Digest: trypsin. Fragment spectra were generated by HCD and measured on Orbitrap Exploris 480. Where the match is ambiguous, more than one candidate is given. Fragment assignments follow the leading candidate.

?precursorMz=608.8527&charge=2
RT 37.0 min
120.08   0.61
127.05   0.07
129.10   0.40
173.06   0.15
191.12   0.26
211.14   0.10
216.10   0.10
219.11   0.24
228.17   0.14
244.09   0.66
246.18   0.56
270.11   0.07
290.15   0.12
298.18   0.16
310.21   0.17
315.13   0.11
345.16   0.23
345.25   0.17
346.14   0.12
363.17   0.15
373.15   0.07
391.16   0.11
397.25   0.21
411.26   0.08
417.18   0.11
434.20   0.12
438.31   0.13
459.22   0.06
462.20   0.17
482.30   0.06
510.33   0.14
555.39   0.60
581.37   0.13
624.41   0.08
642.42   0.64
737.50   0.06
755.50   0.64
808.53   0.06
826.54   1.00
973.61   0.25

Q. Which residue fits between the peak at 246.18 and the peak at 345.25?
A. Between the peaks lies a gap of 99.07, matching valine (V), for which the residue mass is 99.07.

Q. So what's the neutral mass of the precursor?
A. Mass (neutral) 1215.691 Da, computed as (m/z − 1.00728) × 2.

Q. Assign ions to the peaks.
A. 246.18 (y2+ +KV), 345.25 (y3+ +V), 555.39 (y5+ +PL), 642.42 (y6+ +S), 755.50 (y7+ +L), 826.54 (y8+ +A), 973.61 (y9+ +F), 173.06 (b2+ +GD), 244.09 (b3+ +A), 391.16 (b4+ +F), 462.20 (b5+ +A), 228.17 (y2-H2O+), 624.41 (y6-H2O+), 737.50 (y7-H2O+), 808.53 (y8-H2O+), 373.15 (b4-H2O+), 216.10 (a3+), 363.17 (a4+), 434.20 (a5+), 191.12 (int(AF-CO)), 211.14 (int(PL)), 219.11 (int(AF)), 290.15 (int(AFA)), 298.18 (int(LSP)), 310.21 (int(PLV)), 397.25 (int(SPLV)), 411.26 (int(LSPL)), 438.31 (int(PLVK)), 120.08 (imm. F)

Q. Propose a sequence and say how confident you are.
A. GDAFALSPLVKV
Match confidence: high, 99%

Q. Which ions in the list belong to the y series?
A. y2, y3, y5, y6, y7, y8 and y9.